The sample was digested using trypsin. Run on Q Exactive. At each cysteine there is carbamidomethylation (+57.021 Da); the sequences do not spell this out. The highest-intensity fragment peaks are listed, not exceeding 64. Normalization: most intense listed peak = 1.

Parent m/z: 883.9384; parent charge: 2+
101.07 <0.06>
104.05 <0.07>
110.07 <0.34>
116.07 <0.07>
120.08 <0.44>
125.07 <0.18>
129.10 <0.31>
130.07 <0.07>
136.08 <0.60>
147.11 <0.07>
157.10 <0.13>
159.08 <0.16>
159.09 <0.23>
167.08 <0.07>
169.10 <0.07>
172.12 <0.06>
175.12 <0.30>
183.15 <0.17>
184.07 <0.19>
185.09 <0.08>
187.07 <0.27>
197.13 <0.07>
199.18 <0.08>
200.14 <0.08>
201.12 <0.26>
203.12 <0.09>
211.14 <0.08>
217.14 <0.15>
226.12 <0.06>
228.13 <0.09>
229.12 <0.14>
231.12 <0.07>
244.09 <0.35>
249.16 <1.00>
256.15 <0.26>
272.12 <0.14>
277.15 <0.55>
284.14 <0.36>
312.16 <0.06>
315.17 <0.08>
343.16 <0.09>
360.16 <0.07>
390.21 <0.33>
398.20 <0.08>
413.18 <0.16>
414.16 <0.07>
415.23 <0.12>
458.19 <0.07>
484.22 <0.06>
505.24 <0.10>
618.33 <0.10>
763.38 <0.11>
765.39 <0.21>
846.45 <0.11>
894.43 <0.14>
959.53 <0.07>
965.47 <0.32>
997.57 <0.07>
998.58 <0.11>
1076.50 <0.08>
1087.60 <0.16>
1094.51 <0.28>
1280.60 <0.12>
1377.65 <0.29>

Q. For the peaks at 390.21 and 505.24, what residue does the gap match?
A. A difference of 115.03 is observed; it matches aspartate (D), residue mass 115.03.

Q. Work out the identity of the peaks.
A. y1 +R (175.12), y3 +SQ (390.21), y4 +D (505.24), y5 +I (618.33), y6 +F (765.39), y7 +E (894.43), y8 +A (965.47), y9 +E (1094.51), y10 +W (1280.60), b2 +YI (277.15), y9-H2O (1076.50), a2 (249.16), internal IP-CO (183.15), internal ID-CO (201.12), internal IP (211.14), internal ID (229.12), internal PW-CO (256.15), internal PW (284.14), internal PWE (413.18), internal PWEA (484.22), immonium Q (101.07), immonium F (120.08), immonium Y (136.08), immonium W (159.09)

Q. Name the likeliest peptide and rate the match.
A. YIIPWEAEFIDSQR
Estimated confidence: firm